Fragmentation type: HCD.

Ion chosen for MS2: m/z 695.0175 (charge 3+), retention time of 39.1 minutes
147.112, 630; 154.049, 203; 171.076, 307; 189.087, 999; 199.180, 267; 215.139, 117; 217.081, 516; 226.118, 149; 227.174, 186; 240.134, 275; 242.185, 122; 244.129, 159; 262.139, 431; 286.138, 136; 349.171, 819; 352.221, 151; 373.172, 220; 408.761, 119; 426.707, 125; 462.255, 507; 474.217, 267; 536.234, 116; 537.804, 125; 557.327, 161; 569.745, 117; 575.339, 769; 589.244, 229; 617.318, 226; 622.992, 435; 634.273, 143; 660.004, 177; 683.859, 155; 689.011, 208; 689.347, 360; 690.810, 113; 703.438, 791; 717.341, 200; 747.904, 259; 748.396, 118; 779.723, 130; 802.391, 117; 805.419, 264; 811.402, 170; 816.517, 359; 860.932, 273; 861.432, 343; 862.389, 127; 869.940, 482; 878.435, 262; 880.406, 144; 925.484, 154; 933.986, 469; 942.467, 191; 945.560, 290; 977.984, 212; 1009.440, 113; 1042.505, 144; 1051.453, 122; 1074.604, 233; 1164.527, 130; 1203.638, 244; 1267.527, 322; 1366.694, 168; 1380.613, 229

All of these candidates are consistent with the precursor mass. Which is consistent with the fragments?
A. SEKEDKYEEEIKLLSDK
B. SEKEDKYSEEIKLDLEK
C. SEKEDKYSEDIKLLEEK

(A)
Compare the matched b and y ions: 31 for A, 13 for B and 13 for C.

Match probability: 99%
Fragment assignments: {"147.11": "y1", "262.14": "y2", "349.17": "y3", "462.26": "y4", "575.34": "y5", "703.44": "y6", "352.22": "y6^2", "816.52": "y7", "408.76": "y7^2", "945.56": "y8", "1074.60": "y9", "537.80": "y9^2", "1203.64": "y10", "1366.69": "y11", "683.86": "y11^2", "747.90": "y12^2", "805.42": "y13^2", "869.94": "y14^2", "933.99": "y15^2", "622.99": "y15^3", "217.08": "b2", "474.22": "b4", "589.24": "b5", "717.34": "b6", "880.41": "b7", "1009.44": "b8", "569.75": "b9^2", "1267.53": "b10", "634.27": "b10^2", "1380.61": "b11", "690.81": "b11^2", "811.40": "b13^2", "244.13": "y2-H2O", "557.33": "y5-H2O", "860.93": "y14-H2O^2", "861.43": "y14-NH3^2", "862.39": "b7-H2O", "802.39": "b13-H2O^2", "189.09": "a2", "689.01": "p-H2O^3", "689.35": "p-NH3^3", "199.18": "internal-LL-CO", "227.17": "internal-LL", "242.19": "internal-IK", "373.17": "internal-KED", "536.23": "internal-EDKY"}